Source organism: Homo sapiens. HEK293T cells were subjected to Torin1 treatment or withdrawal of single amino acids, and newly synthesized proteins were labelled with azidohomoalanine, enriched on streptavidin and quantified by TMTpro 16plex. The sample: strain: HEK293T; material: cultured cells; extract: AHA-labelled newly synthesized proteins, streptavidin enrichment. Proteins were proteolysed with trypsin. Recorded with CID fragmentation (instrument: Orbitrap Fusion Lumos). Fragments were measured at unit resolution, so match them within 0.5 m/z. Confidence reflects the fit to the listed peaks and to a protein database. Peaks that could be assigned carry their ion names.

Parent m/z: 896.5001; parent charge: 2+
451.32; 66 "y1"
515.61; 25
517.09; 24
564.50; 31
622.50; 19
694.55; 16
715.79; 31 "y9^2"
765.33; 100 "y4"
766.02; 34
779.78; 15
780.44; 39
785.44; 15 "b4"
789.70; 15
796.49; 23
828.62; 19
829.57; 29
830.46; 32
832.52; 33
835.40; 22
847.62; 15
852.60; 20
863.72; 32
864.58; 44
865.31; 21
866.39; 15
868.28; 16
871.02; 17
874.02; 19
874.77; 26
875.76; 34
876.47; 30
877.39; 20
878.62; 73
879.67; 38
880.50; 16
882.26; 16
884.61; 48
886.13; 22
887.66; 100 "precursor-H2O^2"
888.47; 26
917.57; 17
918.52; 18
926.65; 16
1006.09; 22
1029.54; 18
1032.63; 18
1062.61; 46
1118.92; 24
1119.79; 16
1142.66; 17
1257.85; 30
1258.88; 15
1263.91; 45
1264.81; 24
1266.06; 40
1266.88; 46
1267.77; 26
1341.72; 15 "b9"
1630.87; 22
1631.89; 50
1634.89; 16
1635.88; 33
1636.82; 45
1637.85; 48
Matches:
1. (tmtpro)-GYMEIEQSVK(tmtpro) [80%]